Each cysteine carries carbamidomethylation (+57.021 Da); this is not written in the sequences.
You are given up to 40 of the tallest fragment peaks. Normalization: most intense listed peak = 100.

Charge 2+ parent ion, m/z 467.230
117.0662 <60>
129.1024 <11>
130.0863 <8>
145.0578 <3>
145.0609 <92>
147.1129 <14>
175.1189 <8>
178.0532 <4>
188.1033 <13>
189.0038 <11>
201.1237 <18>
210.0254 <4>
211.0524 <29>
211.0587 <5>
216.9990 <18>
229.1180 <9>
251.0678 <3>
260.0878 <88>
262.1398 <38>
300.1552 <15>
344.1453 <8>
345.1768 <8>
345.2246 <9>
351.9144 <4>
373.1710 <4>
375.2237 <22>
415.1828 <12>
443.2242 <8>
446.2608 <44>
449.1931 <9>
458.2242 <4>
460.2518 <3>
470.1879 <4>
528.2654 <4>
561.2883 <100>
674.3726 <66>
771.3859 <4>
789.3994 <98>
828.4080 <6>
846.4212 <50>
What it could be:
1. SGDLDALDK (0.99)
Calculated monoisotopic mass: 932.4451 Da | Explained intensity: 85% | Precursor neutral mass: 932.445 Da | Order taken from the database: none
Explained peaks: a2 (117.0662); y1-H2O (129.1024); y1-NH3 (130.0863); b2 (145.0609); y1 (147.1129); internal-DL-CO (201.1237); internal-DL (229.1180); b3 (260.0878); y2 (262.1398); internal-LDA (300.1552); internal-DLD (344.1453); a4 (345.1768); b4 (373.1710); y3 (375.2237); internal-DLDA (415.1828); y4 (446.2608); parent-H2O²⁺ (458.2242); b5-H2O (470.1879); y5 (561.2883); y6 (674.3726); y7-H2O (771.3859); y7 (789.3994); y8-H2O (828.4080); y8 (846.4212)

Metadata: The sample was sourced from Homo sapiens. Conditions of this sample: strain: U2OS; material: cells; method: Q Exactive HF; fraction: F0. The digesting enzyme was trypsin. Fragmented using HCD.